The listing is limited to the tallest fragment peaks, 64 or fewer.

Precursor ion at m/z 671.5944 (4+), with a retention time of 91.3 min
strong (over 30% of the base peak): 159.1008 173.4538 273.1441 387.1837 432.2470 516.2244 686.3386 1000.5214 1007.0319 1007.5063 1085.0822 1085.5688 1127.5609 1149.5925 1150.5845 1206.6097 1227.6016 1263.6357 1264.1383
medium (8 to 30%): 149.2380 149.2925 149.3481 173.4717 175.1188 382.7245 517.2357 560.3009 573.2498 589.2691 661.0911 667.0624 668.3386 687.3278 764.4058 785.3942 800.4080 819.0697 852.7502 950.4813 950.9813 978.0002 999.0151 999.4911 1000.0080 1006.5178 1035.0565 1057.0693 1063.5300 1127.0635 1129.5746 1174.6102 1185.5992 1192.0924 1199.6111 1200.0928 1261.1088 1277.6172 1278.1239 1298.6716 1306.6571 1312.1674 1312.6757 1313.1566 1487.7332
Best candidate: ITAEQEEAQRIAEMGKPVLGENNR [90%]
Modifications: none
Elemental formula: C111H187N35O40S
Calculated mass: 2682.3395 Da
Precursor mass error: +3.3 ppm
Cleavages seen: 10 of 23
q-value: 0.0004
Order taken from the database: T2-E4, E6-P17
Fragment assignments:
175.1188,y1 +R
589.2691,y5
159.1008,z1 +R
273.1441,z2 +N
387.1837,z3 +N
516.2244,z4 +E
573.2498,z5 +G
686.3386,z6 +L
785.3942,z7 +V
1127.0635,z20++
1277.6172,z23++ +TAE
432.2470,c4
560.3009,c5 +Q
950.4813,c17++
1000.0080,c18++ +V
1085.0822,c20++ +LG
1149.5925,c21++ +E
1206.6097,c22++ +N
1263.6357,c23++ +N
517.2357,z4+H
950.9813,c17++ isotope
1127.5609,z20++ isotope
1264.1383,c23++ isotope
1278.1239,z23++ isotope

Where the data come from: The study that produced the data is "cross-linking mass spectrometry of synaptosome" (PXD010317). Source species: Mus musculus. The sample: run type: fraction series; strain: C57BL/6; material: cerebellum; extract: synaptosome fraction; treatment: DSSO cross-linking; fraction: SCX fraction 17. Digestion of the proteins employed trypsin. Measured on LTQ Orbitrap Elite (ETD).